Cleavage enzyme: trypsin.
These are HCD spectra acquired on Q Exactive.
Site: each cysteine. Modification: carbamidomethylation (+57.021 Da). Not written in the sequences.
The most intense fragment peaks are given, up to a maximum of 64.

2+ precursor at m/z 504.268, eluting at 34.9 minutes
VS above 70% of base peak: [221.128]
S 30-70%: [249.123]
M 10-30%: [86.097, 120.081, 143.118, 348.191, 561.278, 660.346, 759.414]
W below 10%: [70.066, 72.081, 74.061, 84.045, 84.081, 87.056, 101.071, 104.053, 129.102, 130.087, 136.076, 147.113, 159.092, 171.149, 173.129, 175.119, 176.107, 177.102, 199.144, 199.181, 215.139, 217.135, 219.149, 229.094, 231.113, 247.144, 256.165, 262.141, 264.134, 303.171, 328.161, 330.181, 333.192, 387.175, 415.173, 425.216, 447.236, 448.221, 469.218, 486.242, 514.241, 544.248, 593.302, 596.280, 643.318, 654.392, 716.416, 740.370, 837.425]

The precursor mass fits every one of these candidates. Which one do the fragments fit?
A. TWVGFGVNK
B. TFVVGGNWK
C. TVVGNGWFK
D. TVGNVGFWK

B. Matched ions (b and y): 1 for A, 8 for B, 1 for C and 2 for D.

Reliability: 0.99
Peaks accounted for: 147.113 (y1); 333.192 (y2); 447.236 (y3); 561.278 (y5); 660.346 (y6); 759.414 (y7); 249.123 (b2); 348.191 (b3); 129.102 (y1-H2O); 130.087 (y1-NH3); 486.242 (y4-H2O); 544.248 (y5-NH3); 643.318 (y6-NH3); 231.113 (b2-H2O); 330.181 (b3-H2O); 74.061 (a1); 221.128 (a2); 171.149 (int. VV-CO); 199.144 (int. VV); 219.149 (int. FV-CO); 229.094 (int. GGN); 247.144 (int. FV); 256.165 (int. VVG); 328.161 (int. VGGN); 415.173 (int. GGNW); 72.081 (imm. V); 84.081 (imm. K-NH3); 87.056 (imm. N); 120.081 (imm. F); 159.092 (imm. W)